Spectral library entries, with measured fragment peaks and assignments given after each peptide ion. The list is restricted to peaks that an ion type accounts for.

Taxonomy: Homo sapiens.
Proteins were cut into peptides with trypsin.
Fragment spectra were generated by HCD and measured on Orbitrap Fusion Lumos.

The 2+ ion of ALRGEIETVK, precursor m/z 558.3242
* 129.102 609 <y1-H2O>
* 130.086 279 <y1-NH3>
* 147.113 744 <y1>
* 157.133 71 <a2>
* 246.181 259 <y2>
* 347.229 216 <y3>
* 385.213 84 <b7++>
* 426.732 226 <b8-H2O++>
* 435.737 189 <b8++>
* 476.267 76 <y4>
* 527.293 99 <b5>
* 549.319 460 <precursor-H2O++>
* 549.810 92 <precursor-NH3++>
* 589.355 63 <y5>
* 640.376 161 <b6>
* 741.424 81 <a7>
* 769.419 616 <b7>
* 775.418 108 <y7>
* 842.471 97 <a8>
* 852.456 423 <b8-H2O>
* 870.466 1000 <b8>
* 914.491 56 <y8-NH3>
* 941.539 508 <a9>
* 951.523 62 <b9-H2O>
* 969.534 810 <b9>
Est. probability: 0.99